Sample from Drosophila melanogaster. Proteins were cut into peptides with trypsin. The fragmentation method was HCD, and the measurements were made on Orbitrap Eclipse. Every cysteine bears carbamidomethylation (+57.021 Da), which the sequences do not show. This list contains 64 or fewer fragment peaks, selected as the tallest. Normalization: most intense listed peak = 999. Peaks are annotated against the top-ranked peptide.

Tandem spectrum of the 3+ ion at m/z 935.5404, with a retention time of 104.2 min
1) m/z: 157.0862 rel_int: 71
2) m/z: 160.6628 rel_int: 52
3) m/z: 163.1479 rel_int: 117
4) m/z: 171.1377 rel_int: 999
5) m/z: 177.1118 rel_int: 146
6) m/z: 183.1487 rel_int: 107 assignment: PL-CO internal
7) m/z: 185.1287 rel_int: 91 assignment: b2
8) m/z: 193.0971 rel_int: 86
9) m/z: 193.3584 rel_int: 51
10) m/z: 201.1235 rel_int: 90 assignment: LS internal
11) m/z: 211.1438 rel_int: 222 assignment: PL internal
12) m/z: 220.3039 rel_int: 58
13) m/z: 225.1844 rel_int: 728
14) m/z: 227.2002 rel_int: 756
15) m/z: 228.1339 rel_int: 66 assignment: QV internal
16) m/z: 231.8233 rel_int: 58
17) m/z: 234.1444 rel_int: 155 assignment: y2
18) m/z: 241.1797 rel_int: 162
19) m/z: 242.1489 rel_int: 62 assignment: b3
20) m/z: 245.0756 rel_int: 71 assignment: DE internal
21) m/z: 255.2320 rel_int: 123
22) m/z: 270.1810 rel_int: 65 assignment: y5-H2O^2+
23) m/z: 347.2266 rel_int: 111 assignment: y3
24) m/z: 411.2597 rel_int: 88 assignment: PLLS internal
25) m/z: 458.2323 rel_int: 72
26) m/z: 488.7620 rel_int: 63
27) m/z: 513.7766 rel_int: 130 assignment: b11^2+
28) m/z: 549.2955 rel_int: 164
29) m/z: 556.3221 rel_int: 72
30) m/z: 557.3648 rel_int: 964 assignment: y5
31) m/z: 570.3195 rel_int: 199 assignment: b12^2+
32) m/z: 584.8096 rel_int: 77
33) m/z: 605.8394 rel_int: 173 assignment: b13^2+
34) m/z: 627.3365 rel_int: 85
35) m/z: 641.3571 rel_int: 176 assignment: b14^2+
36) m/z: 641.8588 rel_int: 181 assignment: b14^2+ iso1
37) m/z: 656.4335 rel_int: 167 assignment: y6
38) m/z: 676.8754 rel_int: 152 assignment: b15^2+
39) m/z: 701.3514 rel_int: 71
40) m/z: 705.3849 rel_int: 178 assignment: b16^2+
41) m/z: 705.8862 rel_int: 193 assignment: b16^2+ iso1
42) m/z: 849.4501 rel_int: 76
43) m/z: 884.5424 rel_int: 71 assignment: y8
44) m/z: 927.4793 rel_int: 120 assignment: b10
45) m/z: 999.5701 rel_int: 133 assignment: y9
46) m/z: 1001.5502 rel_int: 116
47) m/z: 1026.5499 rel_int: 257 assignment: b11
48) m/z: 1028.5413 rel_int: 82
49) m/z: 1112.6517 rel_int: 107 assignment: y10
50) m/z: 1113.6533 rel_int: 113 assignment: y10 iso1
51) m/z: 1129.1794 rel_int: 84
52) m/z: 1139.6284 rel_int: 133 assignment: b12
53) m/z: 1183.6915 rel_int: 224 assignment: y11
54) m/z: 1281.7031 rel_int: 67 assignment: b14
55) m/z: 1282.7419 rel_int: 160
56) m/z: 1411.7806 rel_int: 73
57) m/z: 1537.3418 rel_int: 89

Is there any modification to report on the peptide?
No, none.

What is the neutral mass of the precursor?
Computed: 2803.599 Da. Method: (m/z − 1.00728) × 3.

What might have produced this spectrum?
ALGGGMRQVGVLAAAGLVALDEVVPLLSK
Posterior probability: 99%

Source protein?
LD34157p (Dmel\CG10184, Q9VCK6), residues 239 to 267.

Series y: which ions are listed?
y2, y3, y5, y6, y8, y9, y10 and y11.